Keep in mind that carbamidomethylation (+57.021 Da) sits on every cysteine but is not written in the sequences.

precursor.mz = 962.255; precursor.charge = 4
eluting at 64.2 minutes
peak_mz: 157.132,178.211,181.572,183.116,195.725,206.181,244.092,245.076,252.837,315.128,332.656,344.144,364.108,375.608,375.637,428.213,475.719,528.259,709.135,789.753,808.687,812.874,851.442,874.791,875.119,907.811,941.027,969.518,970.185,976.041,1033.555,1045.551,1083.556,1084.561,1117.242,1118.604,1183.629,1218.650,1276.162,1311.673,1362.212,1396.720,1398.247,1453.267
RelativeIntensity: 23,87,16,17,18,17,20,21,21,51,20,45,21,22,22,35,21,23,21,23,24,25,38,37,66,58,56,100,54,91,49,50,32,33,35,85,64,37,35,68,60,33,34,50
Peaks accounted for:
m/z 976.04: y20++
m/z 1033.56: y21++
m/z 1118.60: y23++
m/z 1218.65: y25++
m/z 1276.16: y26++
m/z 1311.67: y27++
m/z 874.79: y27+++
m/z 907.81: y28+++
m/z 1396.72: y29++
m/z 1453.27: y30++
m/z 1083.56: y33+++
m/z 428.21: b4
m/z 157.13: a2
m/z 244.09: int(DAG)
m/z 315.13: int(NEA)
m/z 344.14: int(VDE)
m/z 875.12: y27+++ isotope
Ranking:
- ALNEAVDEVIAVADAEGIDAGAVKGGTLEIARNPAQAAR: high, 90%
PTMs: none
Bonds covered: 11 of 38
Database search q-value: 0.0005
Measured neutral mass: 3844.991 Da
Order taken from the database: A1-E4, A5-V6, D7-V9, A15-E16, G17-I18, A20-R39

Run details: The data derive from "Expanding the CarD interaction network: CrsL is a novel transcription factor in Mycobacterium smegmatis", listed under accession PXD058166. Sample species: Mycolicibacterium smegmatis. FLAG pull-downs were used to find interaction partners of the essential transcription factor CarD and of ApeB in Mycobacterium smegmatis. Eluates from CarD-FLAG, ApeB-FLAG and untagged wild-type strains were analysed at exponential and stationary growth phase, one run each. Peptides were produced with trypsin as the protease. Mass spectrometer: Orbitrap Fusion Lumos. Fragmentation method: HCD.